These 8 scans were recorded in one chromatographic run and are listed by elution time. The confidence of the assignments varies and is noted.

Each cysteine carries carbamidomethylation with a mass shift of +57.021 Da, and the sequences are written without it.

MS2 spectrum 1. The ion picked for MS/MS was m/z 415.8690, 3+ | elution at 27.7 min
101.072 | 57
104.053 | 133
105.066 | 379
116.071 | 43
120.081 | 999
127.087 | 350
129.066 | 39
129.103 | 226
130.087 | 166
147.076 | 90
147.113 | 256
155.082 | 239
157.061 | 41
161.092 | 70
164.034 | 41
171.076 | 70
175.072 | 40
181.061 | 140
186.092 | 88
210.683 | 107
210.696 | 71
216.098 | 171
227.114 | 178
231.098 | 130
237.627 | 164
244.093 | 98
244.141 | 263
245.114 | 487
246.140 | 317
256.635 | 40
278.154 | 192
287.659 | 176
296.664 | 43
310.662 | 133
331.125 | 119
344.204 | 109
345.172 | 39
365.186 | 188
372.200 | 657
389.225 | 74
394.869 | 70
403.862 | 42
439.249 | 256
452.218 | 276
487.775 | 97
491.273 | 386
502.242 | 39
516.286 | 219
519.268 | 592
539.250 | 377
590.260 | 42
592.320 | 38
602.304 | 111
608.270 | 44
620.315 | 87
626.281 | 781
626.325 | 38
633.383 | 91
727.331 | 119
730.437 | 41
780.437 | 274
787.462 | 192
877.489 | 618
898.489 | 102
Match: SRQFTSSSSMK
Reliability: 99%
Elemental formula: C50H84N16O19S
Peak identities: 101.072: Q immonium | 104.053: M immonium | 120.081: F immonium | 129.103: y1-H2O | 130.087: y1-NH3 | 147.076: int. SS-CO | 147.113: y1 | 157.061: int. SS-H2O | 175.072: int. SS | 227.114: b2-NH3 | 244.141: b2 | 278.154: y2 | 310.662: b5 2+ | 344.204: a3 | 345.172: b6-H2O 2+ | 365.186: y3 | 372.200: b3 | 452.218: y4 | 491.273: a4 | 502.242: b4-NH3 | 519.268: b4 | 539.250: y5 | 592.320: a5 | 602.304: b5-H2O | 608.270: y6-H2O | 620.315: b5 | 626.281: y6 | 727.331: y7

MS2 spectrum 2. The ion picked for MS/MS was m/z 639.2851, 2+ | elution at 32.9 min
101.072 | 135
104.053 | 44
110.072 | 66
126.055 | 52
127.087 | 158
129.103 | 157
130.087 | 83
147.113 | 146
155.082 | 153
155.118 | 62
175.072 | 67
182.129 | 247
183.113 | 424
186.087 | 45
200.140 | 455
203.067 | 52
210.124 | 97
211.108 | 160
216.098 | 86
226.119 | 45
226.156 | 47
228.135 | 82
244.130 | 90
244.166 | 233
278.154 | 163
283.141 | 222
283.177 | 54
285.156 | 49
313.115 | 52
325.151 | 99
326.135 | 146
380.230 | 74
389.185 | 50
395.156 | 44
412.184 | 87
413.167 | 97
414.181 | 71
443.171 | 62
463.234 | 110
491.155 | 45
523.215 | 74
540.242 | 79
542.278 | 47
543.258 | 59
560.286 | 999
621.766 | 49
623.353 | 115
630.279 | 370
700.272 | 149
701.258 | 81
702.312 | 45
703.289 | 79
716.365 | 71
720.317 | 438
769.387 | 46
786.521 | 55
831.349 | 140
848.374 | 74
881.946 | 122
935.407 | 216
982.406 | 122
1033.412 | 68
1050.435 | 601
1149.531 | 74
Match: QVDSQCPGQMK
Reliability: 99%
Elemental formula: C50H84N16O19S2
Protein match: WAP four-disulfide core domain protein 2 (WFDC2, Q14508)
Peak identities: 101.072: a1 | 104.053: M immonium | 127.087: int. PG-CO | 129.103: y1-H2O | 130.087: y1-NH3 | 147.113: y1 | 155.082: int. PG | 175.072: int. DS-CO | 186.087: int. GQ | 200.140: a2 | 203.067: int. DS | 210.124: b2-H2O | 211.108: b2-NH3 | 216.098: int. SQ | 228.135: b2 | 278.154: y2 | 283.141: int. PGQ | 325.151: b3-H2O | 326.135: b3-NH3 | 389.185: y3-NH3 | 412.184: b4-H2O | 413.167: b4-NH3 | 414.181: int. PGQM | 443.171: int. QCPG | 463.234: y4 | 491.155: int. DSQC | 540.242: b5-H2O | 543.258: y5-NH3 | 560.286: y5 | 630.279: precursor-H2O 2+ | 700.272: b6-H2O | 701.258: b6-NH3 | 703.289: y6-NH3 | 720.317: y6 | 831.349: y7-NH3 | 848.374: y7 | 935.407: y8 | 982.406: b9-H2O | 1033.412: y9-NH3 | 1050.435: y9

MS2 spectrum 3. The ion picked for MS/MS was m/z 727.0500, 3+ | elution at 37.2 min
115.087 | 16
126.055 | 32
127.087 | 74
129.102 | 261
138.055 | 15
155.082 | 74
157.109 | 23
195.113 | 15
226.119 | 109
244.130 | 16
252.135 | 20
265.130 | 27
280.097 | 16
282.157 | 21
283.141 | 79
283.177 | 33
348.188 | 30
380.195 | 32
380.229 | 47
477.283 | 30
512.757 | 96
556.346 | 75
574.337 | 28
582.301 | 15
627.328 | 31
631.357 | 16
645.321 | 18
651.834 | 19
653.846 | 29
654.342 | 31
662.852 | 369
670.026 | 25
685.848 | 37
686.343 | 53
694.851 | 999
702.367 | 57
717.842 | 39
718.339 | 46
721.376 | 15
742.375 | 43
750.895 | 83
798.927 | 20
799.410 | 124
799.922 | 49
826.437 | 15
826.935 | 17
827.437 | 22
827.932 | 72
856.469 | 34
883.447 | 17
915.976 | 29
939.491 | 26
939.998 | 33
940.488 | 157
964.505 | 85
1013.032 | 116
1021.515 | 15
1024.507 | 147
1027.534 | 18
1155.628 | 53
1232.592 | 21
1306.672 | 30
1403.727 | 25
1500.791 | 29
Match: GNKPQGPPPPGKPQGPPAQ(deam)GGSK
Reliability: 99%
Elemental formula: C95H151N29O30
Protein match: Basic salivary proline-rich protein 1 (PRB1, P04280)
Peak identities: 129.102: y1-H2O | 252.135: int. GPP | 282.157: b3-H2O | 283.141: b3-NH3 | 283.177: int. PGK | 348.188: y4 | 380.195: b4-NH3 | 380.229: int. PPGK | 477.283: int. PPPGK | 512.757: y11 2+ | 574.337: int. PPPPGK | 582.301: b6 | 627.328: y20 3+ | 645.321: y7 | 653.846: y14 2+ | 654.342: y14 2+ iso1 | 670.026: y21 3+ | 702.367: y15 2+ | 721.376: precursor-NH3 3+ | 742.375: y8 | 750.895: y16 2+ | 827.932: y18 2+ | 883.447: y19-NH3 2+ | 940.488: y20 2+ | 1024.507: y11 | 1027.534: b11 | 1155.628: b12 | 1306.672: y14 | 1403.727: y15 | 1500.791: y16

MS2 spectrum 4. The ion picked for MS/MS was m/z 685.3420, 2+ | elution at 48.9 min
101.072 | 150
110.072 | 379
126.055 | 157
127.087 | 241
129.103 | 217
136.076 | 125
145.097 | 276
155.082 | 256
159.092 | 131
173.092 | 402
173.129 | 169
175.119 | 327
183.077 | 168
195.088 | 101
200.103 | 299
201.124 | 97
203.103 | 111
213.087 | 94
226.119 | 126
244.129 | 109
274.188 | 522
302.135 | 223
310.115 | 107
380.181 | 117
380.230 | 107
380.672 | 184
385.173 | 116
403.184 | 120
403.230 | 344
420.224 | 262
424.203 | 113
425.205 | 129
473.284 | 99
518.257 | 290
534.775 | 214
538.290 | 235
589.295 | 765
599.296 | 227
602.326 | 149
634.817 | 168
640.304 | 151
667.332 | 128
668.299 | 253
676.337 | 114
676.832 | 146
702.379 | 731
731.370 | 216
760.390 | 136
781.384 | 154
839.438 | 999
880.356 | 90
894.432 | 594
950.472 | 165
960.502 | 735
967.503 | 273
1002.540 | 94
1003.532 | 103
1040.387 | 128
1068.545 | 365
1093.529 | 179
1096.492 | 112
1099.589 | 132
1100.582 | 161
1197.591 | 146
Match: TAETQHIADQ(deam)VR
Reliability: 99%
Elemental formula: C56H92N18O22
Protein match: Cystatin-B (CSTB, P04080)
Peak identities: 101.072: Q immonium | 110.072: H immonium | 145.097: a2 | 155.082: b2-H2O | 173.092: b2 | 175.119: y1 | 274.188: y2 | 302.135: b3 | 385.173: b4-H2O | 403.184: b4 | 403.230: y3 | 420.224: y7 2+ | 518.257: y4 | 534.775: y9 2+ | 589.295: y5 | 599.296: y10 2+ | 634.817: y11 2+ | 640.304: a6 | 668.299: b6 | 676.337: precursor-H2O 2+ | 676.832: precursor-NH3 2+ | 702.379: y6 | 781.384: b7 | 839.438: y7 | 950.472: y8-NH3 | 967.503: y8 | 1068.545: y9 | 1096.492: b10 | 1197.591: y10

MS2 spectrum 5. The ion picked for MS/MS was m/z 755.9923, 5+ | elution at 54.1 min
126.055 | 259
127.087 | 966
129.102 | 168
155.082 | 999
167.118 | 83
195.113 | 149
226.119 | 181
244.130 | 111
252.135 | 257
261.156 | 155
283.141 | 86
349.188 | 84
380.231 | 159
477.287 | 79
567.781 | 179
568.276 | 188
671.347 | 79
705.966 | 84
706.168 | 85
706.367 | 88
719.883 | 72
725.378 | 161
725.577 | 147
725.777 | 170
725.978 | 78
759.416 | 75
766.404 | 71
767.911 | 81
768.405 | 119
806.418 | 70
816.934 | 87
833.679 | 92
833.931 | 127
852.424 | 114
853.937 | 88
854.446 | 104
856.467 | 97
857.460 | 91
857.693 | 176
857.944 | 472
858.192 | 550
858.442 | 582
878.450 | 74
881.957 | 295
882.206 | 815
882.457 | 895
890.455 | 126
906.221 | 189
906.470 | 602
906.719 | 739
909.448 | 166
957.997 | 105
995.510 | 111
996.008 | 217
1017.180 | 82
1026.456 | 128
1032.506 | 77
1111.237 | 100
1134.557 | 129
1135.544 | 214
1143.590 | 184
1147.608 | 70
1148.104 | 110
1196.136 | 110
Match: GPPPPPGKPQGPPPQGGNKPQ(deam)GPPPPGKPQGPPPQGDNK
Reliability: 30%
Other candidates: GPPPPPGKPQGPPPQGGN(deam)KPQGPPPPGKPQGPPPQGDNK - 20%; GPPPPPGKPQGPPPQ(deam)GGNKPQGPPPPGKPQGPPPQGDNK - 15%; GPPPPPGKPQ(deam)GPPPQGGNKPQGPPPPGKPQGPPPQGDNK - 10%
Same sequence; the site is what is uncertain.
Peak identities for the first candidate: 127.087: a2 | 129.102: y1-H2O | 155.082: b2 | 244.130: y2-NH3 | 252.135: b3 | 261.156: y2 | 283.141: int. PQG | 349.188: b4 | 380.231: int. PPGK | 567.781: y11 2+ | 671.347: b21 3+ | 852.424: y8 | 854.446: y17 2+ | 890.455: y27 3+ | 909.448: y9 | 996.008: y20 2+ | 1134.557: y11

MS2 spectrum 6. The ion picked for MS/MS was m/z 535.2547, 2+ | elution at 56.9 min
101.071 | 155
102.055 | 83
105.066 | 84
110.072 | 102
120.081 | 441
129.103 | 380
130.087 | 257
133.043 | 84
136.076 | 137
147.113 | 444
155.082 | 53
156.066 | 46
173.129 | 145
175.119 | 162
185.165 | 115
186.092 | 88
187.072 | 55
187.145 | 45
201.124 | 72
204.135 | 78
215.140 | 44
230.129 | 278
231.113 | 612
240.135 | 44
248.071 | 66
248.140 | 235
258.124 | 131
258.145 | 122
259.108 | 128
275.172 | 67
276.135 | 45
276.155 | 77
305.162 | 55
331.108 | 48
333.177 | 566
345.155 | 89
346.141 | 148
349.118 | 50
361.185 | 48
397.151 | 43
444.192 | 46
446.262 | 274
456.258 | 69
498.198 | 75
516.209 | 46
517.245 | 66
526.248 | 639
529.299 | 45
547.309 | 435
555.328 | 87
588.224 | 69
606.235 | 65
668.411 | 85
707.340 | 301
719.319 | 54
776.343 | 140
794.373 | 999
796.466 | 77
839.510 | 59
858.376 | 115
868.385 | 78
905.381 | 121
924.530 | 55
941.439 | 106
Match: QFSCTLGEK
Reliability: 99%
Elemental formula: C45H72N12O16S
Protein match: Fatty acid-binding protein 5 (FABP5, Q01469)
Peak identities: 101.071: a1 | 102.055: E immonium | 120.081: F immonium | 129.103: y1-H2O | 130.087: y1-NH3 | 133.043: C(cam) immonium | 147.113: y1 | 187.072: int. GE | 187.145: int. TL-CO | 215.140: int. TL | 248.071: int. SC | 248.140: a2 | 258.124: b2-H2O | 258.145: y2-H2O | 259.108: b2-NH3 | 276.135: b2 | 276.155: y2 | 331.108: int. SCT-H2O | 333.177: y3 | 345.155: b3-H2O | 346.141: b3-NH3 | 349.118: int. SCT | 446.262: y4 | 526.248: precursor-H2O 2+ | 529.299: y5-H2O | 547.309: y5 | 606.235: b5-H2O | 707.340: y6 | 719.319: b6-H2O | 776.343: b7-H2O | 794.373: y7 | 905.381: b8-H2O | 941.439: y8

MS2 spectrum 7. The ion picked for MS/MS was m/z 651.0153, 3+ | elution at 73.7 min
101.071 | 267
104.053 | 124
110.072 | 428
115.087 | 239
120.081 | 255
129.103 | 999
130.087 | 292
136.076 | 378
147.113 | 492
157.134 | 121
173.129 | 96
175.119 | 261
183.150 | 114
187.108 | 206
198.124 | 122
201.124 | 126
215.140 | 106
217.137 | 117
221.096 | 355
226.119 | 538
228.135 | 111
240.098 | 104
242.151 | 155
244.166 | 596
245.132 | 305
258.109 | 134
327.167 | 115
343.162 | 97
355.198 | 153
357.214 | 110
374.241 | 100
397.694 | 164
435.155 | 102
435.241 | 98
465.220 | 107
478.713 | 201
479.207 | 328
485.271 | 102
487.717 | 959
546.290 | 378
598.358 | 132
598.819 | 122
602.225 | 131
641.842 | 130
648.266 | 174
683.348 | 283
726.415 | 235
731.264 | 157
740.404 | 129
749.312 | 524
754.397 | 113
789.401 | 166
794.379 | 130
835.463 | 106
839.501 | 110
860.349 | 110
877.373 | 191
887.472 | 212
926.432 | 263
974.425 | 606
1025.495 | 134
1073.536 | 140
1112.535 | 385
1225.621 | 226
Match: KVQ(deam)QLQISVDQHGDNLK
Reliability: 55%
Other candidates: KVQQ(deam)LQISVDQHGDNLK - 45%
Same sequence; the site is what is uncertain.
Protein match: Keratin, type II cytoskeletal 4 (KRT4, P19013)
Peak identities for the first candidate: 101.071: Q immonium | 110.072: H immonium | 129.103: y1-H2O | 130.087: y1-NH3 | 147.113: y1 | 343.162: int. VDQ | 355.198: b6-NH3 2+ | 357.214: b3 | 374.241: y3 | 397.694: y7-NH3 2+ | 485.271: b4 | 546.290: y5 | 598.358: b5 | 683.348: y6 | 726.415: b6 | 789.401: b14 2+ | 794.379: y7-NH3 | 839.501: b7 | 926.432: y8 | 1025.495: y9 | 1112.535: y10 | 1225.621: y11

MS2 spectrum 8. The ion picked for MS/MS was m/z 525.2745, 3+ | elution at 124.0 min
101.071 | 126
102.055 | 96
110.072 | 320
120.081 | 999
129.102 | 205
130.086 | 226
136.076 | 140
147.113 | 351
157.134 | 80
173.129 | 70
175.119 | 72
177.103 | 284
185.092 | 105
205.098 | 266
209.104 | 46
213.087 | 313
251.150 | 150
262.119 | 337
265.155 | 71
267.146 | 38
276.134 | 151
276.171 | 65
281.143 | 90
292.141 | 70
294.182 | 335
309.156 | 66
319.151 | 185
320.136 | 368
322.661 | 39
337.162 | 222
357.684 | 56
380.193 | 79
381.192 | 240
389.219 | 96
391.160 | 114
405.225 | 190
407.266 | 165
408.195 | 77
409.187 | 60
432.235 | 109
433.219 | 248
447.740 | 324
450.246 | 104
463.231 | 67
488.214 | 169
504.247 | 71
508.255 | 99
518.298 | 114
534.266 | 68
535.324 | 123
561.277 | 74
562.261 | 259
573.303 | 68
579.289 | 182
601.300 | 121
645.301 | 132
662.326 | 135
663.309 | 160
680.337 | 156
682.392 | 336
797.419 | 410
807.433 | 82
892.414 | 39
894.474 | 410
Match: QAHLETPDFQLFK
Reliability: 99%
Elemental formula: C73H108N18O21
Protein match: Alpha-1B-glycoprotein (A1BG, P04217)
Peak identities: 101.071: a1 | 102.055: E immonium | 110.072: H immonium | 120.081: F immonium | 129.102: y1-H2O | 130.086: y1-NH3 | 147.113: y1 | 185.092: int. PD-CO | 209.104: int. AH | 213.087: int. PD | 251.150: int. HL | 276.134: int. FQ | 276.171: y2-H2O | 281.143: b5-H2O 2+ | 294.182: y2 | 319.151: b3-H2O | 320.136: b3-NH3 | 337.162: b3 | 380.193: b7-H2O 2+ | 389.219: int. FQL | 391.160: int. DFQ | 407.266: y3 | 432.235: b4-H2O | 433.219: b4-NH3 | 447.740: y7 2+ | 450.246: b4 | 488.214: int. PDFQ | 504.247: int. DFQL | 518.298: y4-NH3 | 535.324: y4 | 561.277: b5-H2O | 562.261: b5-NH3 | 579.289: b5 | 601.300: int. PDFQL | 662.326: b6-H2O | 663.309: b6-NH3 | 680.337: b6 | 682.392: y5 | 797.419: y6 | 892.414: b8 | 894.474: y7

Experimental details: The sample was sourced from Homo sapiens. Recorded for this sample: material: stimulated saliva; extract: LysC and trypsin digest; method: nano-LC C18 reversed phase, Q Exactive HF, top12 DDA HCD. Fragmentation method: HCD.